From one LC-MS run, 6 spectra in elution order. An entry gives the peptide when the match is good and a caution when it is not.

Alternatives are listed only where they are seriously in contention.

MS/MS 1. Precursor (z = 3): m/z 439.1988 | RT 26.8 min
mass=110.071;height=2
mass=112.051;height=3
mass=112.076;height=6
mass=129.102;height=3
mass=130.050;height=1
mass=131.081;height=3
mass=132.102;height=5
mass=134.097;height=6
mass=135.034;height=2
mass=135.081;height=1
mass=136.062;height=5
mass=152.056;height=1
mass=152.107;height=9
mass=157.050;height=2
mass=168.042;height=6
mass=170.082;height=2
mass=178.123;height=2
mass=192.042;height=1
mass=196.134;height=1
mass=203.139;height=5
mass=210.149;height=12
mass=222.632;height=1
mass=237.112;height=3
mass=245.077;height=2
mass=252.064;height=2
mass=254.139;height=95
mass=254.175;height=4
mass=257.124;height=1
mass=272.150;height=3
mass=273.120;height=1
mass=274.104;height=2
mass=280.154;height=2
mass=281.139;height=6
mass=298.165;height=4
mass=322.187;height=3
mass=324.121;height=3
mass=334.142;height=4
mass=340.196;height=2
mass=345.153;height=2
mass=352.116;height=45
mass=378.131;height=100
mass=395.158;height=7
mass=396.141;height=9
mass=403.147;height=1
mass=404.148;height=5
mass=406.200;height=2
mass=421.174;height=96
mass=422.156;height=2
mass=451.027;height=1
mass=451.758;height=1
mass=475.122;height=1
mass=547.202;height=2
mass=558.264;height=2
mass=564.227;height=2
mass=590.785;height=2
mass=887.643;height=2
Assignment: no reliable match
Observed mass: 1314.575 Da

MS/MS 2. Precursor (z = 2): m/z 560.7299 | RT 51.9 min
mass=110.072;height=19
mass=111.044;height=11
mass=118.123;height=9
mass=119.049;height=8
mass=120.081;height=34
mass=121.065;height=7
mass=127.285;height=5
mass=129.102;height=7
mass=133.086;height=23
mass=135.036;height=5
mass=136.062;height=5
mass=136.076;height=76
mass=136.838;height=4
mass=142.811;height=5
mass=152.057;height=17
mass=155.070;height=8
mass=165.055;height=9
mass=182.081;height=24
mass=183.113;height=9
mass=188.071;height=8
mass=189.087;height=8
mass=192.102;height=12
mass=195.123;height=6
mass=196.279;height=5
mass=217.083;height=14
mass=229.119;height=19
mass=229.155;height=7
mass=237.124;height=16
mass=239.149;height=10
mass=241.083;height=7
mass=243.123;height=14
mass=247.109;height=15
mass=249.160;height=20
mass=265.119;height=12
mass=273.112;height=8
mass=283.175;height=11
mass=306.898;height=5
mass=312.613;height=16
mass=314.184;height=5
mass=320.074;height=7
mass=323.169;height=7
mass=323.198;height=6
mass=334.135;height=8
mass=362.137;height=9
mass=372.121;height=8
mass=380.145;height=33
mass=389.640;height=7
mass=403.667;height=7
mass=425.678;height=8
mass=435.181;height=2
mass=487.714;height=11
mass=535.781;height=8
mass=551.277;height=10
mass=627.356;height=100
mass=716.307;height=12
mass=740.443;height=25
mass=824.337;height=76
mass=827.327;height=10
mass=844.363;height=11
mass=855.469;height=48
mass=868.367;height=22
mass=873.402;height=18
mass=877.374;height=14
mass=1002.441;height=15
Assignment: unknown
Observed mass: 1119.445 Da

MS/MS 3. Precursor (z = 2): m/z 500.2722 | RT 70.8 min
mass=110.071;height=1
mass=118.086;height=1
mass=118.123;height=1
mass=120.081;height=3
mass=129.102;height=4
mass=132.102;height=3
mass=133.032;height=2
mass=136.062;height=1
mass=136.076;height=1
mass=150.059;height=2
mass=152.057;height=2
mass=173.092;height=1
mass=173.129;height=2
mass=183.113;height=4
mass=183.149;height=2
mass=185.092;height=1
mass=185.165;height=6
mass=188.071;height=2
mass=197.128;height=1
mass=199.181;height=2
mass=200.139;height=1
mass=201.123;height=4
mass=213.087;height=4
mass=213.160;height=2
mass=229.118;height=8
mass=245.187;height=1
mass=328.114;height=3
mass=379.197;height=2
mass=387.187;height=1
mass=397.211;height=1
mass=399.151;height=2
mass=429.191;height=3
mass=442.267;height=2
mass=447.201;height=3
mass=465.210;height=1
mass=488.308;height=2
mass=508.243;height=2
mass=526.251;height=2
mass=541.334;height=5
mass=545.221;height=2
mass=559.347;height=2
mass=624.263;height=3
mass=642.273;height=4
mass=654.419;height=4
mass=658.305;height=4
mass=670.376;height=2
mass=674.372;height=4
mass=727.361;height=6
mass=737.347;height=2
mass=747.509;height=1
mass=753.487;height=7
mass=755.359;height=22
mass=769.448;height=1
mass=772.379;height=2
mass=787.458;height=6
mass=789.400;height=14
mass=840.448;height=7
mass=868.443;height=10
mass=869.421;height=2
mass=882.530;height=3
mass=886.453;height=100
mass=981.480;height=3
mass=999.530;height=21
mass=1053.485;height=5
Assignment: IPDDAKDLI, probability 0.99
Chemical formula: C44H74N10O16; Error: +1.4 ppm; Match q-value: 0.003; Taxon: Homo sapiens; Observed mass: 998.530 Da
Labelled peaks: 132.102 y1; 245.187 y2; 488.308 y4; 559.347 y5; 674.372 y6; 789.400 y7; 886.453 y8; 755.359 b7; 868.443 b8; 541.334 y5-H2O; 772.379 y7-NH3; 869.421 y8-NH3; 737.347 b7-H2O; 183.149 a2; 727.361 a7; 840.448 a8; 185.092 internal PD-CO; 200.139 internal AK; 201.123 internal DL-CO; 213.087 internal PD; 229.118 internal DL; 328.114 internal PDD; 399.151 internal PDDA; 642.273 internal PDDAKD

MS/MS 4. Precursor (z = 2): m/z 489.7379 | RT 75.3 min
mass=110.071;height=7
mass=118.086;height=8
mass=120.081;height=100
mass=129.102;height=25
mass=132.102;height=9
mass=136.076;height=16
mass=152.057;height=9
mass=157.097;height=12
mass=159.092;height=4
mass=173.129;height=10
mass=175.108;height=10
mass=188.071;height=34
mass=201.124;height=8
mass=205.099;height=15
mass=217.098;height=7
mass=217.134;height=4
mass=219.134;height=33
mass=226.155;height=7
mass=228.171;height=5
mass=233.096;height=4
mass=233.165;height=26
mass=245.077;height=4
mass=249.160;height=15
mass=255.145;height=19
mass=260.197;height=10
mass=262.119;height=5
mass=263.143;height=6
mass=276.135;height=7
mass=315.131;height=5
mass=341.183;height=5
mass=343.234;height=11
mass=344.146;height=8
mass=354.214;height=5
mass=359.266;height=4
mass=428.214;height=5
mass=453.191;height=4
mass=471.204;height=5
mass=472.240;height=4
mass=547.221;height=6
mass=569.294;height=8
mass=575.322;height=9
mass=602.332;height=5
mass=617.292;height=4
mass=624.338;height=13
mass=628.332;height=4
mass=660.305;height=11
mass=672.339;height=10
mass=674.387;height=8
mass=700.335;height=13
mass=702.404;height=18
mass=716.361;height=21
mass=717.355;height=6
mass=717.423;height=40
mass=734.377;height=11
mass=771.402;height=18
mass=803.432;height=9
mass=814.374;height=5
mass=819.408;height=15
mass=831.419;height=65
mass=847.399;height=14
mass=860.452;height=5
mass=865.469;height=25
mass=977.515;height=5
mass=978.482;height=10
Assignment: no reliable match
Observed mass: 977.461 Da

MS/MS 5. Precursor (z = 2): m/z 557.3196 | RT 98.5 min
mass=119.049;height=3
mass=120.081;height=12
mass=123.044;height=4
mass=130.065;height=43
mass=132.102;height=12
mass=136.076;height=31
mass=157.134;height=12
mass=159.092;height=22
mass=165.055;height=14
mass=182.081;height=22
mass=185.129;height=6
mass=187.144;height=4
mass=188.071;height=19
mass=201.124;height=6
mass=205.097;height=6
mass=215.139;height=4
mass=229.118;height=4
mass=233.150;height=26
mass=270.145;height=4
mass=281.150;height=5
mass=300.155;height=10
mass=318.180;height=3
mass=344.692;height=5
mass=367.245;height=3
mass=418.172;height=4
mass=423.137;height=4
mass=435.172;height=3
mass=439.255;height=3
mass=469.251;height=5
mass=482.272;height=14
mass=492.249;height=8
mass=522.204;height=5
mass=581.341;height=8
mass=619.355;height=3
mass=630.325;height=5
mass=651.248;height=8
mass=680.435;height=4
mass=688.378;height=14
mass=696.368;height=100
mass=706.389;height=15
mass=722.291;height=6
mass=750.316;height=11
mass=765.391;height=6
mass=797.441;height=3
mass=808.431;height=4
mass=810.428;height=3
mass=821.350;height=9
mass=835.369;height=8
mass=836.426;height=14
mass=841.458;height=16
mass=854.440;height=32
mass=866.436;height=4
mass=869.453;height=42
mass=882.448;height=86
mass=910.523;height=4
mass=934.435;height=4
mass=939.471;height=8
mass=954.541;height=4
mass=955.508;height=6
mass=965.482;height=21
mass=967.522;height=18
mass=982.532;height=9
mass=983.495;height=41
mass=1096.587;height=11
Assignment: RLYSVSYLL, probability 0.65; other, probability 0.35
Observed mass: 1112.625 Da
Labelled peaks: 132.102 y1; 619.355 b5; 706.389 b6; 869.453 b7; 982.532 b8; 688.378 b6-H2O; 344.692 b6-H2O^2+; 841.458 a7; 954.541 a8; 136.076 Imm-Y
Probably mixed in: RPLDVDWTL [z=2] - 233.150 y2; 367.245 b3; 482.272 b4; 581.341 b5; 696.368 b6; 882.448 b7; 983.495 b8

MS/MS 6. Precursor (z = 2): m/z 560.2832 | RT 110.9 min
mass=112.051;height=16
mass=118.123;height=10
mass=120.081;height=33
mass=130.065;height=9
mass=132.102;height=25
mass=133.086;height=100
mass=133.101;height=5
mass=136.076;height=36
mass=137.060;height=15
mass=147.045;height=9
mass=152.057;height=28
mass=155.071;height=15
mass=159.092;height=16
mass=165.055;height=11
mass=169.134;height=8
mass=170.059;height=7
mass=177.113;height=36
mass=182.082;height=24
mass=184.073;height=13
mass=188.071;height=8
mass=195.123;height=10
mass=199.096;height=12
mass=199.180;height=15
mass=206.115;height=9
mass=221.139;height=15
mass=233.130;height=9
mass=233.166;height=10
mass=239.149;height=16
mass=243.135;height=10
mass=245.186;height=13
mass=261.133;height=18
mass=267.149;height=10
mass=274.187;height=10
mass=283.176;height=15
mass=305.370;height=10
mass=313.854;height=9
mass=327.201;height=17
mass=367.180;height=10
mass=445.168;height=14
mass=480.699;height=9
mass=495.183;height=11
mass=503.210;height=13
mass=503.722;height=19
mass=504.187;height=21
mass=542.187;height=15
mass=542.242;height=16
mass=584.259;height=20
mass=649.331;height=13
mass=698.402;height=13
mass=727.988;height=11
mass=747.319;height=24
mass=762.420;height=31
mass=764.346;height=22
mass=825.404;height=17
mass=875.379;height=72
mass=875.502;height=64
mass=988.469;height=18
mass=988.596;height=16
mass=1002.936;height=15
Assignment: no confident match
Observed mass: 1118.552 Da

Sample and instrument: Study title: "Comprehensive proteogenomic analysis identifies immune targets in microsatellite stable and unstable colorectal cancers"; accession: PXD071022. The biological material was derived from Homo sapiens. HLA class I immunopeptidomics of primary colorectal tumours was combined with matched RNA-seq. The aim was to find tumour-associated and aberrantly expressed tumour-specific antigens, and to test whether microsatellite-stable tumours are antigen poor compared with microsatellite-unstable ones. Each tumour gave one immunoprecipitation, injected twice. Sample conditions: material: primary tumor tissue (rectum); clinical group: rectum adenocarcinoma; extract: HLA class I peptides (W6/32 immunoprecipitation). Was there a digestion step? No, the peptides were measured without protease treatment. The mass spectrometer used for acquisition was Orbitrap Ascend.